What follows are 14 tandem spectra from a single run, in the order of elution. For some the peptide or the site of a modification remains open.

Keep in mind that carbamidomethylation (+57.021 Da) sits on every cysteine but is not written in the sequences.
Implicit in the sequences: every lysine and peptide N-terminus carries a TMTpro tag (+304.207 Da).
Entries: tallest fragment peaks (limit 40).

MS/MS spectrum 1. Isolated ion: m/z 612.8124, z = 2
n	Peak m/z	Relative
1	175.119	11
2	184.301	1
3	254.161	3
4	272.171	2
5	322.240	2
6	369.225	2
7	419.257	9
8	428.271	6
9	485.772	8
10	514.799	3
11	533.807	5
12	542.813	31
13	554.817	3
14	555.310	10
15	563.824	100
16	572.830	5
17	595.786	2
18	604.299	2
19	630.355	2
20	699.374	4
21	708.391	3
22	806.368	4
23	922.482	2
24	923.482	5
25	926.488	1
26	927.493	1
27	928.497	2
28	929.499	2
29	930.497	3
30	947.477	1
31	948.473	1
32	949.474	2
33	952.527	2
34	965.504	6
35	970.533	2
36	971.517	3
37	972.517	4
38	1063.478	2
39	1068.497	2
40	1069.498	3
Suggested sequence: NPNS(ph)PRR
Est. probability: 0.90
Lower-ranked matches: none found
Marked peaks: 175.119 y(1); 254.161 internal PR; 419.257 b(1); 428.271 y(3); 563.824 prec-H3PO4^2; 604.299 prec-NH3^2; 630.355 b(3); 699.374 b(4)-H3PO4; 708.391 y(6)-H3PO4; 806.368 y(6); 952.527 b(6)-H3PO4

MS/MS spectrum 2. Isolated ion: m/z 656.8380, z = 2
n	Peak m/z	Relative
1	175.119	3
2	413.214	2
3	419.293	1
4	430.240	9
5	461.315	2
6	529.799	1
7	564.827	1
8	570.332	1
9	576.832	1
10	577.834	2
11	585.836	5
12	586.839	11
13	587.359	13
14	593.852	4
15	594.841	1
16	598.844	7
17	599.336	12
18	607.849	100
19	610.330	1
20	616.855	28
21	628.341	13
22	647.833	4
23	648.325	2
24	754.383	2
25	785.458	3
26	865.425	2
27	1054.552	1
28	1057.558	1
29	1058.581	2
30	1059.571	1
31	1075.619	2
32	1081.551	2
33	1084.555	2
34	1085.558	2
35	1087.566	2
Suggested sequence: RGS(ph)PTPGTR
Est. probability: 0.99
Lower-ranked matches: none found
Marked peaks: 175.119 y(1); 413.214 y(4)-NH3; 430.240 y(4); 461.315 b(1); 587.359 b(3)-H3PO4; 607.849 prec-H3PO4^2; 610.330 y(6)-H2O; 628.341 y(6); 647.833 prec-H2O^2; 648.325 prec-NH3^2; 754.383 y(8)-H3PO4; 785.458 b(5)-H3PO4; 865.425 b(5)-H2O

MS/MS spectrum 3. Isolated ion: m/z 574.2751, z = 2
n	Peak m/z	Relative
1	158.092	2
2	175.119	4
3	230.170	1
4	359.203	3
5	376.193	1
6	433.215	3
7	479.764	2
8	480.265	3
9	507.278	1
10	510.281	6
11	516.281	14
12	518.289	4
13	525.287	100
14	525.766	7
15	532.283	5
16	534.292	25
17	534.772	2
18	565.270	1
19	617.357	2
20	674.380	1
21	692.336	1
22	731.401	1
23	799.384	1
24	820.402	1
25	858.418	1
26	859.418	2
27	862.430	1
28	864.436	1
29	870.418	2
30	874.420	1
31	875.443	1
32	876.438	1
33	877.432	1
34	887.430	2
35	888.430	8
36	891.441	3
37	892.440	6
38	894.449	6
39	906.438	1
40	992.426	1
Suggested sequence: GSS(ph)VGGGSR
Est. probability: 0.70
Lower-ranked matches: GS(ph)SVGGGSR, 0.30
Marked peaks, assuming the first: 158.092 y(1)-NH3; 175.119 y(1); 376.193 y(4); 433.215 y(5); 518.289 b(3)-H3PO4; 525.287 prec-H3PO4^2; 532.283 y(6); 565.270 prec-H2O^2; 617.357 b(4)-H3PO4; 674.380 b(5)-H3PO4; 731.401 b(6)-H3PO4; 875.443 b(8)-H3PO4

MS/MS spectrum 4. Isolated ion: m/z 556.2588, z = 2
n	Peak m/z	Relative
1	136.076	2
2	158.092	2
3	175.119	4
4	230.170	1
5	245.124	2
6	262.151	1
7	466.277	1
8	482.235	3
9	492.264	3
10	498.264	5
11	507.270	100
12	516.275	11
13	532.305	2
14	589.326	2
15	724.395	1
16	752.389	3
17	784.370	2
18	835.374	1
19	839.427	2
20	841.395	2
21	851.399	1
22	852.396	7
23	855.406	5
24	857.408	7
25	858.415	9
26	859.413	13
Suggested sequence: TGS(ph)GYSR
Est. probability: 0.50
Lower-ranked matches: T(ph)GSGYSR, 0.45
Marked peaks, assuming the first: 136.076 imm Y; 158.092 y(1)-NH3; 175.119 y(1); 245.124 y(2)-NH3; 262.151 y(2); 482.235 y(4); 507.270 prec-H3PO4^2; 532.305 b(3)-H3PO4; 589.326 b(4)-H3PO4; 752.389 b(5)-H3PO4; 839.427 b(6)-H3PO4

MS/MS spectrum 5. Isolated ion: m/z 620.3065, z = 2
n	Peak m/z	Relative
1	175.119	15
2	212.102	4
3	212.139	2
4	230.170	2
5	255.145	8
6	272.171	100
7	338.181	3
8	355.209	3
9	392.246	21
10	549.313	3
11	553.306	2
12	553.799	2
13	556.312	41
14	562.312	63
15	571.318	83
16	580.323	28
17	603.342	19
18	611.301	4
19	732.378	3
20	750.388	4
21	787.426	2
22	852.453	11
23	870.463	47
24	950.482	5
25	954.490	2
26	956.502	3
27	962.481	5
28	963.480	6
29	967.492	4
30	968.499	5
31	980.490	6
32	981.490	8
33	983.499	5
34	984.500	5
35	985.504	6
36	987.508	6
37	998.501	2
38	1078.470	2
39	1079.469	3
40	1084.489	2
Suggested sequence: SPNPST(ph)PR
Est. probability: 0.99
Lower-ranked matches: none found
Marked peaks: 175.119 y(1); 212.102 internal PN; 255.145 y(2)-NH3; 272.171 y(2); 355.209 y(3)-H3PO4; 392.246 b(1); 571.318 prec-H3PO4^2; 603.342 b(3); 611.301 prec-H2O^2; 750.388 y(7)-H3PO4; 787.426 b(5); 870.463 b(6)-H3PO4

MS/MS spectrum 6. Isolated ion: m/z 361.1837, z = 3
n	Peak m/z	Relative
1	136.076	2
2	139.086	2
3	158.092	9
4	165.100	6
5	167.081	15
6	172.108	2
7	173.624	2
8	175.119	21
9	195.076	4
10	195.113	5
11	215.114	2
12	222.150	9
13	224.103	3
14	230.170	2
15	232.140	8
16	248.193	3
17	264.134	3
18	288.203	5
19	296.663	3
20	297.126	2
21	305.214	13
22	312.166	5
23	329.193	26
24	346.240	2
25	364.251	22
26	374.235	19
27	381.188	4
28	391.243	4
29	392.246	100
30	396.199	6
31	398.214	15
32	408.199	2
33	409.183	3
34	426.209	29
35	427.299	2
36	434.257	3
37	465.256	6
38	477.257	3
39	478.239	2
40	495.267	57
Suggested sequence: SPPS(ph)PGR
Est. probability: 0.99
Lower-ranked matches: none found
Marked peaks: 158.092 y(1)-NH3; 165.100 y(3)^2; 175.119 y(1); 195.113 internal PP; 215.114 y(2)-NH3; 232.140 y(2); 296.663 y(6)-H3PO4^2; 297.126 y(5)^2; 305.214 cleaved tag; 312.166 y(3)-NH3; 329.193 y(3); 364.251 a(1); 392.246 b(1); 398.214 y(4)-H3PO4; 495.267 y(5)-H3PO4

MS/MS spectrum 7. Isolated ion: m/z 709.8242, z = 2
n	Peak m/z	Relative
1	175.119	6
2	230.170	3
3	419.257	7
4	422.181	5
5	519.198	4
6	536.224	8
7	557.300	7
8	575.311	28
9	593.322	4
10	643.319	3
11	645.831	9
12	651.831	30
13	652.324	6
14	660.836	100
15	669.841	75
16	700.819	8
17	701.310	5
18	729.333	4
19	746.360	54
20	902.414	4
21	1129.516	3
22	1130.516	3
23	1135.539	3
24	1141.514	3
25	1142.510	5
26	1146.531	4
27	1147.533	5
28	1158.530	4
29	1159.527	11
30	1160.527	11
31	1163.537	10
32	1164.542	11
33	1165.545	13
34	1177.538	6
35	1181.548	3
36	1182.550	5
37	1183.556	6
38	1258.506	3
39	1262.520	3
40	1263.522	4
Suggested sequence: NSS(ph)PINCSR
Est. probability: 0.90
Lower-ranked matches: NS(ph)SPINCSR, 0.10
Marked peaks, assuming the first: 175.119 y(1); 419.257 b(1); 422.181 y(3); 519.198 y(4)-NH3; 536.224 y(4); 575.311 b(3)-H3PO4; 660.836 prec-H3PO4^2; 700.819 prec-H2O^2; 701.310 prec-NH3^2; 729.333 y(6)-NH3; 746.360 y(6); 902.414 y(8)-H3PO4

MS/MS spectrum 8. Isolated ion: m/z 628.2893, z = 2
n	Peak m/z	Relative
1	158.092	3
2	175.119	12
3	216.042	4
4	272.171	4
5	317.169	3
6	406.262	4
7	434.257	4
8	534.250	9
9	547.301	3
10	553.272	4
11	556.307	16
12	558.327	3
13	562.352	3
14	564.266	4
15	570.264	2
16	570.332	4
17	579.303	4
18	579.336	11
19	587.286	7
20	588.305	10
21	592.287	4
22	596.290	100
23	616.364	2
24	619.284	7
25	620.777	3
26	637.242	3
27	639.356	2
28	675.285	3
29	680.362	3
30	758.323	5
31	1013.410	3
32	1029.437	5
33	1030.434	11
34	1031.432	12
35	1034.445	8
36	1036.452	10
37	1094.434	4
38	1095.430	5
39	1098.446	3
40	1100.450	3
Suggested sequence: EM(ox)VY(ph)ASR
Est. probability: 0.80
Lower-ranked matches: EM(ox)VYAS(ph)R, 0.05
Marked peaks, assuming the first: 158.092 y(1)-NH3; 175.119 y(1); 216.042 imm Y(ph); 406.262 a(1); 434.257 b(1); 579.303 prec-H3PO4^2; 596.290 prec-CH4SO^2; 616.364 b(3)-CH4SO; 619.284 prec-H2O^2; 675.285 y(5); 680.362 b(3); 758.323 y(6)-CH4SO

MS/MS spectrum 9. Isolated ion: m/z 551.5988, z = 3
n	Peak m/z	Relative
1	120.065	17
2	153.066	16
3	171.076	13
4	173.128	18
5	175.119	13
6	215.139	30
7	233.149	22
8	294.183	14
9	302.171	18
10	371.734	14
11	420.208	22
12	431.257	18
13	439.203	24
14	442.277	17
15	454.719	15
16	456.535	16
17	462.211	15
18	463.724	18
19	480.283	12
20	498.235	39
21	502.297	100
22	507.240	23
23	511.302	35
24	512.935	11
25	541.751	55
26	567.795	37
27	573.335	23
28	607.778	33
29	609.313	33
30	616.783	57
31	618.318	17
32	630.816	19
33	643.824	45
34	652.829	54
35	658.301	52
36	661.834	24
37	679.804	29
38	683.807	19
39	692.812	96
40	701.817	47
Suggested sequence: RGSATSSS(ph)NTSLT
Est. probability: 0.25
Lower-ranked matches: RGSATSS(ph)SNTSLT, 0.20; RGS(ph)ATSSSNTSLT, 0.20; RGSATS(ph)SSNTSLT, 0.15
Marked peaks, assuming the first: 120.065 y(1); 215.139 y(2)-H2O; 233.149 y(2); 294.183 b(3)-H2O^2; 302.171 y(3)-H2O; 567.795 b(9)-H3PO4^2; 607.778 b(9)-H2O^2; 616.783 b(9)^2; 618.318 b(10)-H3PO4^2; 658.301 b(10)-H2O^2; 661.834 b(11)-H3PO4^2; 701.817 b(11)-H2O^2

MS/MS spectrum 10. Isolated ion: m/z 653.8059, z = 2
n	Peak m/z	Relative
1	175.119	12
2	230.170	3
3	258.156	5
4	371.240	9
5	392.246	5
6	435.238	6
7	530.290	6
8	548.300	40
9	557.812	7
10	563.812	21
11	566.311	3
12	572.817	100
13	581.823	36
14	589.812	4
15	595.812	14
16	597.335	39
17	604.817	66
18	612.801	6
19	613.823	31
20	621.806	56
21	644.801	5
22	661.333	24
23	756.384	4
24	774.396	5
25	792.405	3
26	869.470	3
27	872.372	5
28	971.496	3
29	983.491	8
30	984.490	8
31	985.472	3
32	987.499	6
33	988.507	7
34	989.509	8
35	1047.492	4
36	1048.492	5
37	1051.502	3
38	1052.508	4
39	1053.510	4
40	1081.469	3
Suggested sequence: SSS(ph)PELM(ox)R
Est. probability: 0.85
Lower-ranked matches: SS(ph)SPELM(ox)R, 0.15
Marked peaks, assuming the first: 175.119 y(1); 258.156 y(2)-CH4SO; 371.240 y(3)-CH4SO; 392.246 b(1); 435.238 y(3); 548.300 b(3)-H3PO4; 597.335 y(5)-CH4SO; 604.817 prec-H3PO4^2; 621.806 prec-CH4SO^2; 644.801 prec-H2O^2; 661.333 y(5); 774.396 b(5)-H3PO4; 872.372 b(5)

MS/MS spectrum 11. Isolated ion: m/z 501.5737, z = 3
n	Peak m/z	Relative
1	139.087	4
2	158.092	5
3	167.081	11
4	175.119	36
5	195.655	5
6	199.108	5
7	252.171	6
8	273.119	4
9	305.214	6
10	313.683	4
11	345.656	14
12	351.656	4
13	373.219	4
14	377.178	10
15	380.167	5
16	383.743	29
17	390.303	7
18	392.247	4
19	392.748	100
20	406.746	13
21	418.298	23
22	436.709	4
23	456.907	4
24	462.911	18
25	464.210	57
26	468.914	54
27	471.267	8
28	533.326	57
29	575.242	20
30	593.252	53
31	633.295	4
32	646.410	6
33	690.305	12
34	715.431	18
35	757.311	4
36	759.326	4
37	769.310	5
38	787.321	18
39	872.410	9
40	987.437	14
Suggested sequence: IDLS(ph)PESSDR
Est. probability: 0.99
Lower-ranked matches: none found
Marked peaks: 158.092 y(1)-NH3; 175.119 y(1); 273.119 y(2)-NH3; 305.214 cleaved tag; 345.656 y(6)^2; 377.178 y(3); 380.167 y(7)-H3PO4^2; 390.303 a(1); 418.298 b(1); 436.709 y(8)-H3PO4^2; 464.210 y(4); 468.914 prec-H3PO4^3; 533.326 b(2); 575.242 y(5)-H2O; 593.252 y(5); 646.410 b(3); 690.305 y(6); 715.431 b(4)-H3PO4; 759.326 y(7)-H3PO4; 872.410 y(8)-H3PO4; 987.437 y(9)-H3PO4

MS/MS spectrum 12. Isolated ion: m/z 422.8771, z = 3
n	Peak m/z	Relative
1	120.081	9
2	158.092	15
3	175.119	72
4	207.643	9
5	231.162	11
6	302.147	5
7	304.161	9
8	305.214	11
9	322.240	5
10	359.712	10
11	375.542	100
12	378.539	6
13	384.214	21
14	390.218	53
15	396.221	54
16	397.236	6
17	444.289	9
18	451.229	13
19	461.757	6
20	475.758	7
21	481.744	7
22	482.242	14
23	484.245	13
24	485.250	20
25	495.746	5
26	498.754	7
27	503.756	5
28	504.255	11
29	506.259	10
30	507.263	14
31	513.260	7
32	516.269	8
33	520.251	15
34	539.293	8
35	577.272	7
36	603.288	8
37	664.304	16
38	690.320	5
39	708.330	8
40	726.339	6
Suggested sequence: RSTS(ph)FER
Est. probability: 0.95
Lower-ranked matches: none found
Marked peaks: 120.081 imm F; 158.092 y(1)-NH3; 175.119 y(1); 231.162 b(1)^2; 304.161 y(2); 305.214 cleaved tag; 359.712 b(4)-H3PO4^2; 390.218 prec-H3PO4^3; 451.229 y(3); 520.251 y(4)-H3PO4; 708.330 y(6)-H3PO4

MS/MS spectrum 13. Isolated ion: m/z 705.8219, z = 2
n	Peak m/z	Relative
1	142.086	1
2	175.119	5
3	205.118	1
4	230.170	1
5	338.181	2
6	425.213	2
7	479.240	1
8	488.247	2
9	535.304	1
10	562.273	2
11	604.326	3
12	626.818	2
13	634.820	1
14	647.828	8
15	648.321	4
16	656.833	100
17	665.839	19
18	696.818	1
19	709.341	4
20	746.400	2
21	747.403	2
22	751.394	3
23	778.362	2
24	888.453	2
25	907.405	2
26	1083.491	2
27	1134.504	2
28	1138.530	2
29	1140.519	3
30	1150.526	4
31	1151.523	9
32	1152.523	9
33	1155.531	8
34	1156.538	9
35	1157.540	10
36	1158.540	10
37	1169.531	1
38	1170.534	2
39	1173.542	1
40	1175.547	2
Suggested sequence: TES(ph)FHSYR
Est. probability: 0.99
Lower-ranked matches: none found
Marked peaks: 175.119 y(1); 338.181 y(2); 425.213 y(3); 488.247 b(6)-H3PO4^2; 535.304 b(2); 562.273 y(4); 604.326 b(3)-H3PO4; 656.833 prec-H3PO4^2; 696.818 prec-H2O^2; 709.341 y(5); 751.394 b(4)-H3PO4; 778.362 y(6)-H3PO4; 888.453 b(5)-H3PO4; 907.405 y(7)-H3PO4

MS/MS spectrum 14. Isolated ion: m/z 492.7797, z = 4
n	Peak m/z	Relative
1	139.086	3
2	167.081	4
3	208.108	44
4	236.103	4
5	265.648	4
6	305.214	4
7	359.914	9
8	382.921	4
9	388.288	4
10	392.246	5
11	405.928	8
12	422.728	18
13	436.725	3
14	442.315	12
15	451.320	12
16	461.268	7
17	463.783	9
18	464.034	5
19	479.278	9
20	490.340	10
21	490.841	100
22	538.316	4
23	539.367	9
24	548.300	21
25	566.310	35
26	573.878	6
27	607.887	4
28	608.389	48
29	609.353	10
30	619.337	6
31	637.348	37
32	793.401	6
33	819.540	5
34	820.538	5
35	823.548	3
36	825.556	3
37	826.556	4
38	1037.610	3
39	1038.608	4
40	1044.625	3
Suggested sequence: SSSASS(ph)PPKK
Est. probability: 0.98
Lower-ranked matches: none found
Marked peaks: 305.214 cleaved tag; 359.914 y(4)^3; 392.246 b(1); 442.315 y(2)^2; 451.320 y(1); 461.268 b(2)-H2O; 479.278 b(2); 490.841 y(3)^2; 538.316 a(3); 539.367 y(4)^2; 548.300 b(3)-H2O; 566.310 b(3); 573.878 y(5)-H3PO4^2; 609.353 a(4); 619.337 b(4)-H2O; 637.348 b(4); 793.401 b(6)-H3PO4

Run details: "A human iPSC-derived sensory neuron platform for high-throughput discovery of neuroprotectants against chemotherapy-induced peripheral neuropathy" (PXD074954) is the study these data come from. Species: Homo sapiens. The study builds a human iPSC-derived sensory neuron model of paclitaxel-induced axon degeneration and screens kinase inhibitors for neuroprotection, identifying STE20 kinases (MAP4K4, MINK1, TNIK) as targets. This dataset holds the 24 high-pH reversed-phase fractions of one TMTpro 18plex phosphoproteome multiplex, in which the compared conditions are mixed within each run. The protease here was trypsin. Spectra were acquired by HCD fragmentation; the instrument was Orbitrap Ascend.